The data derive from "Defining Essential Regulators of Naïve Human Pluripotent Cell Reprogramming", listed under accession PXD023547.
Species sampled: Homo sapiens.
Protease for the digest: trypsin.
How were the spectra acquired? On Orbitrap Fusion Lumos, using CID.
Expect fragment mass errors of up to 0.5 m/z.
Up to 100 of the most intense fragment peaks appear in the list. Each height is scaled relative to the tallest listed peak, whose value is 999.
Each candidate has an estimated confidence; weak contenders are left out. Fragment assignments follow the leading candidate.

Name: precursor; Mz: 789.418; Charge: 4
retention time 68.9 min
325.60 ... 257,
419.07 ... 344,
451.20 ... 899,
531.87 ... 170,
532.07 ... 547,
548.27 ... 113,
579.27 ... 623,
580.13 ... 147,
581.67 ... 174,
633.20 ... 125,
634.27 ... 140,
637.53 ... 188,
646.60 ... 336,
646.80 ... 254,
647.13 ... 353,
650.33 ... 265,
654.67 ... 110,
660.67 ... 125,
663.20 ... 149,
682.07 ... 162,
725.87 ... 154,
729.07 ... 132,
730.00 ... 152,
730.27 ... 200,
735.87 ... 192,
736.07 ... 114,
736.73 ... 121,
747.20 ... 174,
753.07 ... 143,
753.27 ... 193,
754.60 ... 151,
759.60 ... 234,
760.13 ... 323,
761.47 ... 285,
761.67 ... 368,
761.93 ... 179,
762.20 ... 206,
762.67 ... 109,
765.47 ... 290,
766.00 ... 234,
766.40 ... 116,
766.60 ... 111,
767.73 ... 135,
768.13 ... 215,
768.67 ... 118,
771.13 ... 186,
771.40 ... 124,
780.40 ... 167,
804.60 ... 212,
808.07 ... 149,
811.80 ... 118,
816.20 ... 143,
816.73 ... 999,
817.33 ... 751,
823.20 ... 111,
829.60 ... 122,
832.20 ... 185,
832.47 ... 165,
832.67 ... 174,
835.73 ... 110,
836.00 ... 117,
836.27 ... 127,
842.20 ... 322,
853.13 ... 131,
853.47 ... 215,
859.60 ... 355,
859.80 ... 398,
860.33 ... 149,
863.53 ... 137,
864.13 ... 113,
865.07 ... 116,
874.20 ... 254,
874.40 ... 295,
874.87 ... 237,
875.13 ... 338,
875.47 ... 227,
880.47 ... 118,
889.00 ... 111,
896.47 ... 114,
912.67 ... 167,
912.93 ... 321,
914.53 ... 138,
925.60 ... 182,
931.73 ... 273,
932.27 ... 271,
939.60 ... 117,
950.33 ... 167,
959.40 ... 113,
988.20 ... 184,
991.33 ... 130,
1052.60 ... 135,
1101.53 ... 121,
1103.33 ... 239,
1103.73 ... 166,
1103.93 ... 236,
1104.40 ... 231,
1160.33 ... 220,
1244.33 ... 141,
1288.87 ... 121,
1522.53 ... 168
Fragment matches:
451.20,y1 +K[TMTpro]
579.27,y2 +Q
650.33,y3 +A
836.27,y5 +GE
816.73,y13++
874.40,y14++ +D
912.93,y22+++
419.07,b1 +[TMTpro]-N
647.13,b8++
1522.53,b10 +DD
761.67,b10++
1103.73,b17++
1160.33,b18++ +L
1288.87,b21++ +GEA
580.13,y2 isotope
First choice: [TMTpro]-NGFIQSLK[Succinyl]DDPSQSANVLGEAQK[TMTpro]
How sure: 0.85
Runners-up: none of these (0.15)
Modifications: a TMTpro tag on the N-terminus, succinylation on K8 and a TMTpro tag on K23
Molecular formula: C124[13C]14H222N32[15N]4O47
Theoretical neutral mass: 3153.6439 Da
Intensity explained: 25%
Backbone bonds with an ion: 9 of 22
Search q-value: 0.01
From protein: Immunoglobulin G-binding protein A (spa, P38507)
Taxon: Staphylococcus aureus